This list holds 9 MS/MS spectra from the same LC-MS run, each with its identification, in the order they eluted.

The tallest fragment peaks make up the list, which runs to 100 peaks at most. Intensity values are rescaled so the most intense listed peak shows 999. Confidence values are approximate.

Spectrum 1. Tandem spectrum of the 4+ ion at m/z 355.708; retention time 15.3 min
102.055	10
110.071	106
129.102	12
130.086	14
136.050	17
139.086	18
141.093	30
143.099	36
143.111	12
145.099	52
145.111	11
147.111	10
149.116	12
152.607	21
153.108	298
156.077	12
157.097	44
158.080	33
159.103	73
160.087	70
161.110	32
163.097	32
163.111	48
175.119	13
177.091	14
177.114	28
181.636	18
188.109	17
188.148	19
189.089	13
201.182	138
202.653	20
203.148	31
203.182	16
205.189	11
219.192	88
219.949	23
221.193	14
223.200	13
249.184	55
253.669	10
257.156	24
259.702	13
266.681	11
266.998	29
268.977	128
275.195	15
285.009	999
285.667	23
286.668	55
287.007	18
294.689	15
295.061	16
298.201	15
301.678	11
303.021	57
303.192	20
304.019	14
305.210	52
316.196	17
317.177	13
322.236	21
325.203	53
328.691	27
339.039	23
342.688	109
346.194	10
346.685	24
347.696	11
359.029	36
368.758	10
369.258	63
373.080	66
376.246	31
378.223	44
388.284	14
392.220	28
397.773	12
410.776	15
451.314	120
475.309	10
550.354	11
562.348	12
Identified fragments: 451.314 = y1 +K(+304.21) | 376.246 = b1 +(+304.21)-A | 257.156 = b2++ +H | 285.667 = b3++ +G | 342.688 = b4++ +N | 392.220 = b5++ +V | 110.071 = immonium H | 305.210 = whole tag
Rank 1: (+304.21)-AHGNVADK(+304.21), probability 90%
Mods: an iTRAQ 8-plex tag on the N-terminus and an iTRAQ 8-plex tag on K8
Formula: C47[13C]14H102N18[15N]2O18
Source protein: RSE1/DDB1/CPSF1 first beta-propeller domain-containing protein (C7M84_008998, A0A423T845)
Position in protein: 91-98
Measured neutral mass: 1418.803 Da

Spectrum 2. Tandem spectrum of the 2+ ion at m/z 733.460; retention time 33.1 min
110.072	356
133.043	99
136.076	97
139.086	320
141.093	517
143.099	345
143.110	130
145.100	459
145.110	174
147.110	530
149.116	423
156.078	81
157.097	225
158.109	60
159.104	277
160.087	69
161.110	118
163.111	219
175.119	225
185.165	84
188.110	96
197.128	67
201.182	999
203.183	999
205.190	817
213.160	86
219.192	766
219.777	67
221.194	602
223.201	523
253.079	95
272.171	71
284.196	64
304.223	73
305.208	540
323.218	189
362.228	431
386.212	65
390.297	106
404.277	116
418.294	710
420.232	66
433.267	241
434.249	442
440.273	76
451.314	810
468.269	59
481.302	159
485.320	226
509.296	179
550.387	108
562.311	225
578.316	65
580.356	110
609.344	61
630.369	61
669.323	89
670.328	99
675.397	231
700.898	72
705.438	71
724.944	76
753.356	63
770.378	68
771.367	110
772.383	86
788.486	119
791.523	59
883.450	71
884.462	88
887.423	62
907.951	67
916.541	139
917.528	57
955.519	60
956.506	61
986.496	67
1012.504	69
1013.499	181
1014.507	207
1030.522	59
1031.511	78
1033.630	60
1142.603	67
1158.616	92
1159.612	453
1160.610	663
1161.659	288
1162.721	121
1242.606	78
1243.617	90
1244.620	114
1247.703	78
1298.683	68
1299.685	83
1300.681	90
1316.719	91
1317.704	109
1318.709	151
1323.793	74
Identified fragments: 451.314 = y1 +K(+304.21) | 550.387 = y2 +V | 791.523 = y4 +IQ | 433.267 = b1 +(+304.21)-Q | 562.311 = b2 +E | 675.397 = b3 +I | 788.486 = b4 +I | 916.541 = b5 +Q | 724.944 = precursor-NH3++
Rank 1: (+304.21)-QEIIQVK(+304.21), probability 90%
Mods: an iTRAQ 8-plex tag on the N-terminus and an iTRAQ 8-plex tag on K7
Formula: C52[13C]14H116N16[15N]2O18
Source protein: Ligatin (C7M84_025542, A0A3R7QX09)
Position in protein: 335-341
Measured neutral mass: 1464.905 Da

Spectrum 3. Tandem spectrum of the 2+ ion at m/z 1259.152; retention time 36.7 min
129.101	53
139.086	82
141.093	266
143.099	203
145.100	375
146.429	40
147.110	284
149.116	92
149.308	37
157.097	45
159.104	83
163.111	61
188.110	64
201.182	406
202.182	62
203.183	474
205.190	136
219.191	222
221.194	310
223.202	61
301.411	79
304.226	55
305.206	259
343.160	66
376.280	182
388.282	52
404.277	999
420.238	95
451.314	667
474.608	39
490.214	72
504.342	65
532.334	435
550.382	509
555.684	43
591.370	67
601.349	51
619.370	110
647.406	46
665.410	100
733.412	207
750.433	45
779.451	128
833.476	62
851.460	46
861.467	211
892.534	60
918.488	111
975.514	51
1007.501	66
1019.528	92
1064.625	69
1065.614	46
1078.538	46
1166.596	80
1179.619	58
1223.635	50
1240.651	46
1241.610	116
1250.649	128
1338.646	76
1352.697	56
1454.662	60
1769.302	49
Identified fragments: 451.314 = y1 +K(+304.21) | 550.382 = y2 +V | 665.410 = y3 +D | 779.451 = y4 +N | 892.534 = y5 +L | 1064.625 = y7 +TA | 404.277 = b1 +(+304.21)-V | 532.334 = b2 +Q | 619.370 = b3 +S | 733.412 = b4 +N | 861.467 = b5 +Q | 918.488 = b6 +G | 1019.528 = b7 +T | 1166.596 = b8 +F | 1223.635 = b9 +G | 1338.646 = b10 +D | 647.406 = y3-H2O | 601.349 = b3-H2O | 376.280 = a1 | 504.342 = a2 | 591.370 = a3 | 833.476 = a5 | 1250.649 = precursor-NH3++ | 343.160 = int(LND)
Rank 1: (+304.21)-VQSNQGTFGDDTALNDVK(+304.21), probability 99%
Mods: an iTRAQ 8-plex tag on the N-terminus and an iTRAQ 8-plex tag on K18
Formula: C93[13C]14H173N29[15N]2O38
Source protein: Putative vitelline membrane outer layer protein 1-like isoform X2 (C7M84_019194, A0A423SFH7)
Position in protein: 150-167
Measured neutral mass: 2516.289 Da

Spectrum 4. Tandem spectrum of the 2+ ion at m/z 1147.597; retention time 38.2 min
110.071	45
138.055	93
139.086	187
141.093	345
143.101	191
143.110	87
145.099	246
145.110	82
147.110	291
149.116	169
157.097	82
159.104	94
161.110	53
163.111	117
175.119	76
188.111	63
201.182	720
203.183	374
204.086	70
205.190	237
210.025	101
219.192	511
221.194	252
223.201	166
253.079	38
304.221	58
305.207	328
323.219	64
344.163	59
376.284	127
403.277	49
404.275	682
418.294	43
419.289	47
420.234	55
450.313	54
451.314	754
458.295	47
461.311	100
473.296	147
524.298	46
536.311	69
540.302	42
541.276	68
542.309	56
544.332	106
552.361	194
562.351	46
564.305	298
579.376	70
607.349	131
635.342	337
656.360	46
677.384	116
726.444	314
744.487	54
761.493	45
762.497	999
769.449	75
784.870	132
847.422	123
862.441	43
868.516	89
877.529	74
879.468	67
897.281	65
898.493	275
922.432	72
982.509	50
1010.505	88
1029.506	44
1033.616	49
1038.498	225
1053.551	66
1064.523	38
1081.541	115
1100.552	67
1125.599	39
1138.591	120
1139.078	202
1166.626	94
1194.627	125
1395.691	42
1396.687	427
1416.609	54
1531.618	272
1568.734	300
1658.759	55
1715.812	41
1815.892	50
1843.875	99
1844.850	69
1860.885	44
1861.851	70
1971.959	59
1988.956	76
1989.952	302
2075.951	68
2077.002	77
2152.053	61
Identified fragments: 451.314 = y1 +K(+304.21) | 579.376 = y2 +Q | 726.444 = y3 +F | 898.493 = y5 +GD | 1100.552 = y7 +SD | 461.311 = b1 +(+304.21)-R | 677.384 = b3 +SE | 879.468 = b5 +AM | 1010.505 = b6 +M | 1081.541 = b7 +A | 541.276 = b7++ | 1194.627 = b8 +L | 1396.687 = b10 +SD | 1568.734 = b12 +GD | 784.870 = b12++ | 1715.812 = b13 +F | 1843.875 = b14 +Q | 922.432 = b14++ | 562.351 = y2-NH3 | 862.441 = b5-NH3 | 1064.523 = b7-NH3 | 982.509 = a6 | 1053.551 = a7 | 1166.626 = a8 | 1138.591 = precursor-H2O++ | 1139.078 = precursor-NH3++
Rank 1: (+304.21)-RSEAMMALSDGDFQK(+304.21), probability 99%
Mods: an iTRAQ 8-plex tag on the N-terminus and an iTRAQ 8-plex tag on K15
Formula: C83[13C]14H160N26[15N]2O31S2
Measured neutral mass: 2293.179 Da

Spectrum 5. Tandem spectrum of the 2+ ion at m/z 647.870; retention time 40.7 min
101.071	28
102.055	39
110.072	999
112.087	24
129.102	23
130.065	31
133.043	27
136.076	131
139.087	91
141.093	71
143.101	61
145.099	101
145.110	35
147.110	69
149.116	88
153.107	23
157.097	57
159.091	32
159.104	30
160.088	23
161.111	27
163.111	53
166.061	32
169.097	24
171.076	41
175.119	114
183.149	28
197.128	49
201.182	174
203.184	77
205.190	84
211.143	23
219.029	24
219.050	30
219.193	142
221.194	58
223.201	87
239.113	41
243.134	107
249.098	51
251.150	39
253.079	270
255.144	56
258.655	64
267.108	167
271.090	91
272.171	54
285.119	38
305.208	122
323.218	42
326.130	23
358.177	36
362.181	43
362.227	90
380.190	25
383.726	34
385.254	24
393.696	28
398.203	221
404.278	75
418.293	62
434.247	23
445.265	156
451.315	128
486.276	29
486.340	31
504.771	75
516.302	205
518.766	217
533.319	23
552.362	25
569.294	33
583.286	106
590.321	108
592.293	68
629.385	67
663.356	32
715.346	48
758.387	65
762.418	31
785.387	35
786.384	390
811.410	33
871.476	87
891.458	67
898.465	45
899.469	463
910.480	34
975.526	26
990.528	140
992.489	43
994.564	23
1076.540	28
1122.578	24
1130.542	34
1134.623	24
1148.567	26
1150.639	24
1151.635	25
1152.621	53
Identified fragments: 175.119 = y1 +R | 272.171 = y2 +P | 385.254 = y3 +L | 762.418 = y6 +DYV | 891.458 = y7 +E | 404.278 = b1 +(+304.21)-V | 533.319 = b2 +E | 811.410 = b4 +DY | 910.480 = b5 +V | 255.144 = y2-NH3 | 102.055 = immonium E | 112.087 = immonium R-NH3 | 136.076 = immonium Y
Rank 1: (+304.21)-VEDYVLPR, probability 90%
Mods: an iTRAQ 8-plex tag on the N-terminus
Formula: C52[13C]7H95N14[15N]O17
Source protein: TEP1-F (C7M84_021514, A0A3R7PBU1)
Position in protein: 353-360
Measured neutral mass: 1293.725 Da

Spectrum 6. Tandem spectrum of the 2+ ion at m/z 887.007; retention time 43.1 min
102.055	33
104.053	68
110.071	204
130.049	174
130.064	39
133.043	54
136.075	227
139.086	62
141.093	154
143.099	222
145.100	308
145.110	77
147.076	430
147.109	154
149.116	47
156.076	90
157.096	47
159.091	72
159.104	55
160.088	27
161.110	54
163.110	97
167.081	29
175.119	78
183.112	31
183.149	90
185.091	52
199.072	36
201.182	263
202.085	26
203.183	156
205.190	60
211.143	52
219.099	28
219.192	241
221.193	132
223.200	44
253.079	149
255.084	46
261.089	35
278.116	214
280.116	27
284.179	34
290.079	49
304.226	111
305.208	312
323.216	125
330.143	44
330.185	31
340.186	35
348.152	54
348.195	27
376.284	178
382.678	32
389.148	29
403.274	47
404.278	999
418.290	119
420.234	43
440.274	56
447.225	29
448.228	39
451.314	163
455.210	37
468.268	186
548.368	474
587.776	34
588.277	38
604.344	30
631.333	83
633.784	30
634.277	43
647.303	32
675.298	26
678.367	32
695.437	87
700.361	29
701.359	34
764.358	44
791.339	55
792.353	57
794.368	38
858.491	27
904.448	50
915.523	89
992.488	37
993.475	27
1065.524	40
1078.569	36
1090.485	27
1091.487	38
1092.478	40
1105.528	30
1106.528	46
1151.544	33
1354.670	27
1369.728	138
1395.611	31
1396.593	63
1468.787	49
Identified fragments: 451.314 = y1 +K(+304.21) | 548.368 = y2 +P | 695.437 = y3 +F | 1369.728 = y9 | 404.278 = b1 +(+304.21)-V | 858.491 = b5 | 915.523 = b6 +G | 1078.569 = b7 +Y | 376.284 = a1 | 340.186 = int(PIE) | 455.210 = int(PIED) | 675.298 = int(PIEDGY) | 102.055 = immonium E | 136.075 = immonium Y
Rank 1: (+304.21)-VPIEDGYFPK(+304.21), probability 99%
Mods: an iTRAQ 8-plex tag on the N-terminus and an iTRAQ 8-plex tag on K10
Formula: C70[13C]14H129N17[15N]2O22
Measured neutral mass: 1771.999 Da

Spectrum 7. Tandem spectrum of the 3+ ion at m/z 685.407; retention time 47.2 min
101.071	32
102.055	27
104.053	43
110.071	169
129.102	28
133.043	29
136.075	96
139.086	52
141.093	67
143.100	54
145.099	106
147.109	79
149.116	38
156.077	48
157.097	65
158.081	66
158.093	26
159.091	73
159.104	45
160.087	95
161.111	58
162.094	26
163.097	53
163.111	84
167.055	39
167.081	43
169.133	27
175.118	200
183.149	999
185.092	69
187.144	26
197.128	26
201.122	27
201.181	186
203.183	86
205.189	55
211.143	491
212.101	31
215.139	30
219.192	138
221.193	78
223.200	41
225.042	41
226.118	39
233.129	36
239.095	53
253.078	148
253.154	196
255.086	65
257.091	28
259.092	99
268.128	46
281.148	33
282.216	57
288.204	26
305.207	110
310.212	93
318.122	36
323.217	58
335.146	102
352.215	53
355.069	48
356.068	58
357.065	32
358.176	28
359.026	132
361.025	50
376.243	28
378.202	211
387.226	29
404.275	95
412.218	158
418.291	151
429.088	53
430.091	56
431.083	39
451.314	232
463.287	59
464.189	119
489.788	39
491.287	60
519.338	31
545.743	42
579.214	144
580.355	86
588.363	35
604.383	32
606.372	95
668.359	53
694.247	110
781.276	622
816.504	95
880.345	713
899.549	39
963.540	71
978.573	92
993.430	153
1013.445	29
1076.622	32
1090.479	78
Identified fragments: 451.314 = y1 +K(+304.21) | 580.355 = y2 +E | 978.573 = y6 | 489.788 = y6++ | 418.291 = b1 +(+304.21)-I | 519.338 = b2 +T | 606.372 = b3 +S | 816.504 = b5 +PL | 963.540 = b6 +M(+15.99) | 1076.622 = b7 +I | 588.363 = b3-H2O | 102.055 = immonium E | 104.053 = immonium M | 305.207 = whole tag
Rank 1: (+304.21)-ITSPLM(+15.99)IPSTIEK(+304.21), probability 90%
Mods: an iTRAQ 8-plex tag on the N-terminus, oxidation on M6 and an iTRAQ 8-plex tag on K13
Formula: C78[13C]14H160N20[15N]2O27S
Source protein: Proteasome subunit alpha type (C7M84_009489, A0A3R7PNG1)
Position in protein: 54-66
Measured neutral mass: 2053.199 Da

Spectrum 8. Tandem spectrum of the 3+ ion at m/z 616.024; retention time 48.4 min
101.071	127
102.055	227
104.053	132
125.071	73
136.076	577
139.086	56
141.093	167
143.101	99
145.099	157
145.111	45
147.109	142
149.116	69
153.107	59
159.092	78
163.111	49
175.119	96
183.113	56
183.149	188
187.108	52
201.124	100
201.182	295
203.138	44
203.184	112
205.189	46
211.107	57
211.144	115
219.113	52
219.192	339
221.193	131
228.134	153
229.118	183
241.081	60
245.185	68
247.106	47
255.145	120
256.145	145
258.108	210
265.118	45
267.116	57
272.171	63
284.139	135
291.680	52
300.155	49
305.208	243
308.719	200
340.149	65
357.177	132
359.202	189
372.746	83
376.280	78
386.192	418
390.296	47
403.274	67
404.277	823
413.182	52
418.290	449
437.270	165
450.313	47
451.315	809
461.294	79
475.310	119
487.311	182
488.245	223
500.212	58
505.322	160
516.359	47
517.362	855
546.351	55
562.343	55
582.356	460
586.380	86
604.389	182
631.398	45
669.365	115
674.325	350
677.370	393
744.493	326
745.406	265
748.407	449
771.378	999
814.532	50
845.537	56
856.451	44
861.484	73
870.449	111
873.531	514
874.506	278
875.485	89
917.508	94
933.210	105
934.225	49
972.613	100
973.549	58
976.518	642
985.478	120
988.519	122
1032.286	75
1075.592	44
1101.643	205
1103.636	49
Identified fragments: 451.315 = y1 +K(+304.21) | 582.356 = y2 +M | 291.680 = y2++ | 973.549 = y5 +VEY | 404.277 = b1 +(+304.21)-V | 517.362 = b2 +I | 744.493 = b4 +VQ | 873.531 = b5 +E | 972.613 = b6 +V | 1101.643 = b7 +E | 856.451 = y4-H2O | 376.280 = a1 | 845.537 = a5 | 357.177 = int(VQE) | 101.071 = immonium Q | 102.055 = immonium E | 104.053 = immonium M | 136.076 = immonium Y
Rank 1: (+304.21)-VIVQEVEYMK(+304.21), probability 99%
Mods: an iTRAQ 8-plex tag on the N-terminus and an iTRAQ 8-plex tag on K10
Formula: C70[13C]14H140N18[15N]2O23S
Measured neutral mass: 1845.050 Da
Looks chimeric with: (+304.21)-IGSDALDVPWESPR, 3+, precursor 615.99. Ions: 175.119 = y1 | 272.171 = y2 | 359.202 = y3 | 488.245 = y4 | 674.325 = y5 | 677.370 = b4 | 748.407 = b5 | 771.378 = y6 | 870.449 = y7 | 976.518 = b7 | 1075.592 = b8

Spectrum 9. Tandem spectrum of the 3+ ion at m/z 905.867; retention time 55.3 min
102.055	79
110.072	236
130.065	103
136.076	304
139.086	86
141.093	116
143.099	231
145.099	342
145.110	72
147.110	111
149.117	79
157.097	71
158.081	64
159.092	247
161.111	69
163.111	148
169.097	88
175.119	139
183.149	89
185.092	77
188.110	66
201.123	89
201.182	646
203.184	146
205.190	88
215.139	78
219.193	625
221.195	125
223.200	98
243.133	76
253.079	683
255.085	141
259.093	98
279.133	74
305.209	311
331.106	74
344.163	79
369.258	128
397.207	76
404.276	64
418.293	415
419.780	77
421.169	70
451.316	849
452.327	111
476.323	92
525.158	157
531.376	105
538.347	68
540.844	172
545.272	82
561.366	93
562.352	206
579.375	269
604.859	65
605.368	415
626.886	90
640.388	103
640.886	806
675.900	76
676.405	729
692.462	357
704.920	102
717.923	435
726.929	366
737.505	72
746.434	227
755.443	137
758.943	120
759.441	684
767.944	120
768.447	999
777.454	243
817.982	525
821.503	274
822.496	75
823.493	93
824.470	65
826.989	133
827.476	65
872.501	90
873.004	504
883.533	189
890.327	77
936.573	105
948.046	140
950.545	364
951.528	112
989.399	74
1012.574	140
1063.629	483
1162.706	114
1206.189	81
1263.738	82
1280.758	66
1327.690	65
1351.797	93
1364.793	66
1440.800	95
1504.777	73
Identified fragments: 451.316 = y1 +K(+304.21) | 579.375 = y2 +Q | 692.462 = y3 +L | 821.503 = y4 +E | 950.545 = y5 +E | 1063.629 = y6 +L | 1162.706 = y7 +V | 1263.738 = y8 +T | 1364.793 = y9 +T | 737.505 = b1 +(+304.21)-K(+304.21) | 369.258 = b1++ | 419.780 = b2++ +T | 476.323 = b3++ +I | 540.844 = b4++ +E | 605.368 = b5++ +E | 1280.758 = b6 +A | 640.886 = b6++ | 1351.797 = b7 +A | 676.405 = b7++ | 726.929 = b8++ +T | 777.454 = b9++ +T | 826.989 = b10++ +V | 883.533 = b11++ +L | 948.046 = b12++ +E | 1012.574 = b13++ +E | 561.366 = y2-H2O | 562.352 = y2-NH3 | 717.923 = b8-H2O++ | 768.447 = b9-H2O++ | 817.982 = b10-H2O++ | 201.123 = int(TV) | 215.139 = int(TI) | 243.133 = int(IE) | 259.093 = int(EE) | 102.055 = immonium E
Rank 1: (+304.21)-K(+304.21)TIEEAATTVLEELQK(+304.21), probability 99%
Mods: an iTRAQ 8-plex tag on the N-terminus, an iTRAQ 8-plex tag on K1 and an iTRAQ 8-plex tag on K16
Formula: C99[13C]21H207N28[15N]3O38
Source protein: Structural maintenance of chromosomes protein 4 (C7M84_009342, A0A423T748)
Position in protein: 550-565
Measured neutral mass: 2714.579 Da

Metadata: Organism(s): Penaeus vannamei. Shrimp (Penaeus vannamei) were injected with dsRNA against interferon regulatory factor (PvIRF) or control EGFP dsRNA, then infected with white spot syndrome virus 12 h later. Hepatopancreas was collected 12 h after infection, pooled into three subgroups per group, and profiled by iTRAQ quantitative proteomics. Sample details: material: hepatopancreas; treatment: white spot syndrome virus infection; time: 12 h post infection. enzyme=trypsin. MS/MS acquired on Q Exactive HF.